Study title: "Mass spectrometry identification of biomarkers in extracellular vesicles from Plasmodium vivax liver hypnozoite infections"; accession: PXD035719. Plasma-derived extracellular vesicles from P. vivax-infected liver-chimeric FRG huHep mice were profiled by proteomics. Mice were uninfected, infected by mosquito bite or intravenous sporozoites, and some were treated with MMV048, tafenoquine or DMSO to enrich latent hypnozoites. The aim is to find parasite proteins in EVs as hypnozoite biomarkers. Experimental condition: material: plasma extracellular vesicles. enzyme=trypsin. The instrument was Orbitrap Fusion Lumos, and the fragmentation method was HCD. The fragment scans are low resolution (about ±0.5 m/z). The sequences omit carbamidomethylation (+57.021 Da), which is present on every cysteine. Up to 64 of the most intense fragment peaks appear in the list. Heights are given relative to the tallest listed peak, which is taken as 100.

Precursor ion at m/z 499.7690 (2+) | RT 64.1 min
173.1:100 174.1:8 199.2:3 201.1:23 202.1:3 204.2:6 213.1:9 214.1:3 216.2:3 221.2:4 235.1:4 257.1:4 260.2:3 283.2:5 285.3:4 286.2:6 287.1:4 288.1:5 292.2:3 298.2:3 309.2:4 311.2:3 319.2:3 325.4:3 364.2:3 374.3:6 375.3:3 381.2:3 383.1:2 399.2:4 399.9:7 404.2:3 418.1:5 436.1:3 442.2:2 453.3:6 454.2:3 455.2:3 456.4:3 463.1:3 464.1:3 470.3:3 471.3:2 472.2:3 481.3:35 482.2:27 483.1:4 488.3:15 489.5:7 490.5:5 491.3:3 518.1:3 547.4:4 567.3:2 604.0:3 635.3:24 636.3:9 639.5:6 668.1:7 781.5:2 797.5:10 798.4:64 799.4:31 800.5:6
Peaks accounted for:
* 204.2 = y2
* 374.3 = y4
* 488.3 = y5
* 635.3 = y6
* 798.4 = y7
* 201.1 = b2
* 364.2 = b3
* 781.5 = y7-NH3
* 173.1 = a2
* 636.3 = y6+i
* 799.4 = y7+i
Interpretation: SLYFNGLGK
ID confidence: almost certain
Formula: C47H71N11O13; Calculated mass: 997.5233 Da; Backbone bonds with an ion: 5 of 8; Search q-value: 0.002; Residues the ladder does not order: S1-L2, G6-L7, G8-K9